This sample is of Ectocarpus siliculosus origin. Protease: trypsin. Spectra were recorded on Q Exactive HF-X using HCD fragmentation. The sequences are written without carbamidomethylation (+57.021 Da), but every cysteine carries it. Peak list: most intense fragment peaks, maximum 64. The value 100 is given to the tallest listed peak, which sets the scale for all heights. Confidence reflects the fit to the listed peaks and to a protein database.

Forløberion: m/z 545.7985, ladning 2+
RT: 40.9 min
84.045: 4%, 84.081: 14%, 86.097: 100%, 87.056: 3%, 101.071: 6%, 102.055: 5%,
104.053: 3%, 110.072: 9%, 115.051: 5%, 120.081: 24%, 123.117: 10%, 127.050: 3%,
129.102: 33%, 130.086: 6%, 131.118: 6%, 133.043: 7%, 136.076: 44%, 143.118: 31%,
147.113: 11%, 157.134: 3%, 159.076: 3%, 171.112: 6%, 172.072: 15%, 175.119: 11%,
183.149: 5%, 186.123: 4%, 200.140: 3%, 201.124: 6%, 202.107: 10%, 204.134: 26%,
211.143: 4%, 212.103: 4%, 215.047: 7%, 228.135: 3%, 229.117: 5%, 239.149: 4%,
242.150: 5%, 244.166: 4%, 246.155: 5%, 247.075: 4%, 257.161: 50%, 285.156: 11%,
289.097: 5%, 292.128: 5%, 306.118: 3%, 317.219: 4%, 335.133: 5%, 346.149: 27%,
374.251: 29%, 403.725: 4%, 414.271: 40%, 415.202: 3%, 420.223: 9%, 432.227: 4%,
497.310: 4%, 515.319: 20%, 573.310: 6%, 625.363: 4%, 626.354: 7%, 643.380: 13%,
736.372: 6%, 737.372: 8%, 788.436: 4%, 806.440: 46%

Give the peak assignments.
84.045 Q-NH3 immonium | 84.081 K-NH3 immonium | 86.097 L/I immonium | 87.056 a2 | 101.071 Q immonium | 115.051 b2 | 129.102 y1-H2O | 130.086 y1-NH3 | 136.076 Y immonium | 143.118 GI-CO internal | 147.113 y1 | 171.112 GI internal | 172.072 b3 | 183.149 PI-CO internal | 186.123 y2-H2O | 204.134 y2 | 211.143 PI internal | 228.135 GGI internal | 257.161 a4 | 285.156 b4 | 292.128 YQ internal | 317.219 y3 | 403.725 y7(2+) | 414.271 y4 | 497.310 y5-H2O | 515.319 y5 | 625.363 y6-H2O | 626.354 y6-NH3 | 643.380 y6 | 788.436 y7-H2O | 806.440 y7

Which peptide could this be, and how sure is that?
  GGGIYQTPIGK | secure, 99%